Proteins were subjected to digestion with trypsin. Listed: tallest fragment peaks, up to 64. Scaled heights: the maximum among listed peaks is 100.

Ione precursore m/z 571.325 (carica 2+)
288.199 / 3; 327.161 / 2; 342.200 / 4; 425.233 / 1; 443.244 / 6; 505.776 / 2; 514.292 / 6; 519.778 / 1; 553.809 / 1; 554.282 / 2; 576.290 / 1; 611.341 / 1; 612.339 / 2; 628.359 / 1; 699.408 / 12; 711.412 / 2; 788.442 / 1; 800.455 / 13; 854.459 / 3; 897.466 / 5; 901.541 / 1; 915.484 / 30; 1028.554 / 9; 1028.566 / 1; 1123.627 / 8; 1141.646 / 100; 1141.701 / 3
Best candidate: LLDTKGPEIR (firm, 99%)
Backbone bonds with an ion: 6 of 9 | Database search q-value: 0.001 | From protein: Pyruvate kinase I (pykF, P0AD62) | Position in protein: 64-73 | Species: Escherichia coli | Precursor neutral mass: 1140.635 Da | Peptide ends: one end was not made by the enzyme | Stretches of unproven order: K5-G6, P7-E8, I9-R10
Assigned peaks:
288.199 / 3 y2; 327.161 / 2 ?; 342.200 / 4 b3; 425.233 / 1 b4-H2O; 443.244 / 6 b4; 505.776 / 2 y9-H2O(2+); 514.292 / 6 y4; 519.778 / 1 ?; 553.809 / 1 ?; 554.282 / 2 y5-NH3; 576.290 / 1 ?; 611.341 / 1 b6-NH3; 612.339 / 2 ?; 628.359 / 1 b6; 699.408 / 12 y6; 711.412 / 2 ?; 788.442 / 1 ?; 800.455 / 13 y7; 854.459 / 3 b8; 897.466 / 5 y8-H2O; 901.541 / 1 ?; 915.484 / 30 y8; 1028.554 / 9 ?; 1028.566 / 1 y9; 1123.627 / 8 ?; 1141.646 / 100 precursor; 1141.701 / 3 ?